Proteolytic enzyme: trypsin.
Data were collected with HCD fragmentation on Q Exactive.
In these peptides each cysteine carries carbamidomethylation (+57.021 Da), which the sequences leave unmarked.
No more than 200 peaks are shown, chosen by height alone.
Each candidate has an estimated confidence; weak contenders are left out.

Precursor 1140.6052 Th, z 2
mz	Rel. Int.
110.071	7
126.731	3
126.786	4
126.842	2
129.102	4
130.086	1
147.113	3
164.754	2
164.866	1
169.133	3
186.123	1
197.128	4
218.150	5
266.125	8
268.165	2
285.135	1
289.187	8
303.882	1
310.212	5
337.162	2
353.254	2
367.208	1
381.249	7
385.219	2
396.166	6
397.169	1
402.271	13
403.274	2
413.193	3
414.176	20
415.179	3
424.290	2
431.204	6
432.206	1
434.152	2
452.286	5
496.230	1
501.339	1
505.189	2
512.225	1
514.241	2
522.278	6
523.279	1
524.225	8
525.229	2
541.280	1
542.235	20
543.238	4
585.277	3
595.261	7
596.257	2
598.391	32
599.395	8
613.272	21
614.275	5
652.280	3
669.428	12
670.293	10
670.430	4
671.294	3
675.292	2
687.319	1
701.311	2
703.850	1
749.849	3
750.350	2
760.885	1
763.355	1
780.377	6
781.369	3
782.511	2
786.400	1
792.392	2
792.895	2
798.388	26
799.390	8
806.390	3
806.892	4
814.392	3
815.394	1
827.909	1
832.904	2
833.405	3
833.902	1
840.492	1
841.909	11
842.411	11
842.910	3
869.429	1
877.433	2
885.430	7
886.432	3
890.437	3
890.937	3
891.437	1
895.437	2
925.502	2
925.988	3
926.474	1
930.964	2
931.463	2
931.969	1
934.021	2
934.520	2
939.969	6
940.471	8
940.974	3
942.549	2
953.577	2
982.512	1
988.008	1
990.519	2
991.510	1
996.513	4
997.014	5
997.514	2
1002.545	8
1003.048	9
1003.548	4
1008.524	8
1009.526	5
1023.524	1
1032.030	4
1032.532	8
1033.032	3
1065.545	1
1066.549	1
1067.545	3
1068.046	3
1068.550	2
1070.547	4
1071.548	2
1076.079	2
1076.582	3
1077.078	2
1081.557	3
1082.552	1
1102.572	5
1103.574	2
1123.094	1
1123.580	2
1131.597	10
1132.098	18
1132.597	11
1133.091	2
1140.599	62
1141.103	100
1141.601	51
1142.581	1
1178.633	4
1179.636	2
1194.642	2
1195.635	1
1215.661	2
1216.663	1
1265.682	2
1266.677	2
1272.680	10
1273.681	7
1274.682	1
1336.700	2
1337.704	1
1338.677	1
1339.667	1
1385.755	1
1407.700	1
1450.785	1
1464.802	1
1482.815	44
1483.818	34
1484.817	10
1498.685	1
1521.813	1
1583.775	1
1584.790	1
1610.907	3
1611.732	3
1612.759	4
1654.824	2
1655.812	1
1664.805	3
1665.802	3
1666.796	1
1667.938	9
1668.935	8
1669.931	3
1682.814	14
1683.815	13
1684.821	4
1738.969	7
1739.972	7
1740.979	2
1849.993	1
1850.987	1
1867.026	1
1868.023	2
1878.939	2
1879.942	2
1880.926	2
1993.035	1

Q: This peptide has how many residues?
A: 21 residues.

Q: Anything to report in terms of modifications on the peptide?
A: None.

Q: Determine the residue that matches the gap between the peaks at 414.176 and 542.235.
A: The gap equals 128.059 and corresponds to glutamine (Q), which has a residue mass of 128.059.

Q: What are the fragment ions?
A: y1+ at 147.11; y2+ at 218.15; y3+ at 289.19; y4+ at 402.27; y5+ at 501.34; y6+ at 598.39; y7+ at 669.43; y8+ at 782.51; y9+ at 942.55; y10+ at 1102.57; y11+ at 1215.66; y12+ at 1272.68; y13+ at 1385.76; y14+ at 1482.82; y15+ at 1610.91; y16+ at 1667.94; y17+ at 1738.97; y18+ at 1867.03; y18++ at 934.02; y19++ at 1002.55; y20++ at 1076.08; b3+ at 414.18; b4+ at 542.24; b5+ at 613.27; b6+ at 670.29; b7+ at 798.39; b8+ at 895.44; b9+ at 1008.52; b10+ at 1065.55; b11+ at 1178.63; b13+ at 1498.69; b13++ at 749.85; b14++ at 806.39; b15+ at 1682.81; b15++ at 841.91; b16++ at 890.44; b17+ at 1878.94; b17++ at 939.97; b18++ at 996.51; b19++ at 1032.03; b20++ at 1067.55; y1-H2O+ at 129.10; y1-NH3+ at 130.09; y18-NH3+ at 1849.99; b3-H2O+ at 396.17; b4-H2O+ at 524.23; b5-H2O+ at 595.26; b6-H2O+ at 652.28; b7-H2O+ at 780.38; b8-H2O+ at 877.43; b9-H2O+ at 990.52; b15-H2O+ at 1664.81; b15-H2O++ at 832.90; b17-H2O++ at 930.96; b17-NH3++ at 931.46; b19-NH3++ at 1023.52; a4+ at 514.24; a5+ at 585.28; a15+ at 1654.82; prec-H2O++ at 1131.60; prec-NH3++ at 1132.10; prec++ at 1140.60; int PV-CO at 169.13; int GK at 186.12; int PV at 197.13; int HQ at 266.13; int PIG at 268.17; int FH at 285.14; int PVL at 310.21; int HQA at 337.16; int PIGL at 381.25; int QAGK at 385.22; int FHQ at 413.19; int LCC at 434.15; int PVLAA at 452.29; int CCIA at 505.19; int PIGLC at 541.28; int PIGLCC at 701.31; immonium H at 110.07; b3-H2O+ 13C at 397.17; y4+ 13C at 403.27; b3+ 13C at 415.18; b4-H2O+ 13C at 525.23; b4+ 13C at 543.24; y6+ 13C at 599.40; b5+ 13C at 614.28; y7+ 13C at 670.43; b6+ 13C at 671.29; b13++ 13C at 750.35; b7+ 13C at 799.39; b14++ 13C at 806.89; b15-H2O++ 13C at 833.41; b15-H2O++ 13C2 at 833.90; b15++ 13C at 842.41; b15++ 13C2 at 842.91; b16++ 13C at 890.94; b16++ 13C2 at 891.44; b17-NH3++ 13C at 931.97; y18++ 13C at 934.52; b17++ 13C at 940.47; b17++ 13C2 at 940.97; b18++ 13C at 997.01; b18++ 13C2 at 997.51; y19++ 13C at 1003.05; y19++ 13C2 at 1003.55; b9+ 13C at 1009.53; b19++ 13C at 1032.53; b19++ 13C2 at 1033.03; b10+ 13C at 1066.55; b20++ 13C at 1068.05; b20++ 13C2 at 1068.55; y20++ 13C at 1076.58; y20++ 13C2 at 1077.08; y10+ 13C at 1103.57; prec-NH3++ 13C at 1132.60; prec-NH3++ 13C2 at 1133.09; prec++ 13C at 1141.10; prec++ 13C2 at 1141.60; b11+ 13C at 1179.64; y11+ 13C at 1216.66; y12+ 13C at 1273.68; y12+ 13C2 at 1274.68; y14+ 13C at 1483.82; y14+ 13C2 at 1484.82; b15-H2O+ 13C at 1665.80; b15-H2O+ 13C2 at 1666.80; y16+ 13C at 1668.94; y16+ 13C2 at 1669.93; b15+ 13C at 1683.82; b15+ 13C2 at 1684.82; y17+ 13C at 1739.97; y17+ 13C2 at 1740.98; y18-NH3+ 13C at 1850.99; y18+ 13C at 1868.02; b17+ 13C at 1879.94

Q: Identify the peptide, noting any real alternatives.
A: EFHQAGKPIGLCCIAPVLAAK
Probability correct: 99%
Could also be: none

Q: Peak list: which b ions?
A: b3, b4, b5, b6, b7, b8, b9, b10, b11, b13, b14, b15, b16, b17, b18, b19 and b20.